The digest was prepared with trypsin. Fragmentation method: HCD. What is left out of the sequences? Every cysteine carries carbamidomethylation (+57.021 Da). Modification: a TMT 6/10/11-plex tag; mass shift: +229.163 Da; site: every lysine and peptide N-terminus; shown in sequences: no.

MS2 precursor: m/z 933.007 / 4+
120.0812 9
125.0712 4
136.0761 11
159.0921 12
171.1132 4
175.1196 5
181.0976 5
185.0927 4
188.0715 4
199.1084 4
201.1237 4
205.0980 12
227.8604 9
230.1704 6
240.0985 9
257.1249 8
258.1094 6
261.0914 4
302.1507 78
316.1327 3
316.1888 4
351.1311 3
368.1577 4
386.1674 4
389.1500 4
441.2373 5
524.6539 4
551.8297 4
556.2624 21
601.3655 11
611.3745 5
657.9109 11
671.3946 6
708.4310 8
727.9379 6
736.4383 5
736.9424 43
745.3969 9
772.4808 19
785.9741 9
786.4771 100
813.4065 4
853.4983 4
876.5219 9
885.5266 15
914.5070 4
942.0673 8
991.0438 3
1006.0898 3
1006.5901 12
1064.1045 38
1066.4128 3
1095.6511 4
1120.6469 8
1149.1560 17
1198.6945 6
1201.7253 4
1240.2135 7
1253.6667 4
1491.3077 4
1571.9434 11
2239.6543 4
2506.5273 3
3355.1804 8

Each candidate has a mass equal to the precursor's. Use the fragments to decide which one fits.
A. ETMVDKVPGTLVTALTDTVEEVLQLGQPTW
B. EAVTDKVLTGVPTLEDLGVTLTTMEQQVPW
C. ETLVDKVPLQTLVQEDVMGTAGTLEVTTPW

Chosen: B (EAVTDKVLTGVPTLEDLGVTLTTMEQQVPW). Matched b and y ion counts: 1 for A, 18 for B and 2 for C.

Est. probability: 0.99
Peak annotations: 159.0921 imm(W) | 171.1132 int(AV) | 181.0976 int(PT-H2O) | 199.1084 int(PT) | 201.1237 int(VT) | 205.0980 y(1) | 230.1704 tag ion | 240.0985 int(EQ-H2O) | 257.1249 int(QQ) | 258.1094 int(EQ) | 261.0914 int(ME) | 302.1507 y(2) | 316.1888 int(TLT) | 368.1577 int(EQQ-H2O) | 386.1674 int(EQQ) | 389.1500 int(MEQ) | 441.2373 int(PTLE) | 551.8297 b(6) 2+ | 556.2624 int(PTLED) | 601.3655 b(7) 2+ | 657.9109 b(8) 2+ | 708.4310 b(9) 2+ | 727.9379 b(10)-H2O 2+ | 736.9424 b(10) 2+ | 745.3969 b(5) | 786.4771 b(11) 2+ | 876.5219 b(13)-H2O 2+ | 885.5266 b(13) 2+ | 942.0673 b(14) 2+ | 1006.5901 b(15) 2+ | 1064.1045 b(16) 2+ | 1120.6469 b(17) 2+ | 1149.1560 b(18) 2+ | 1198.6945 b(19) 2+ | 1201.7253 b(7) | 1240.2135 b(20)-H2O 2+ | 1571.9434 b(11)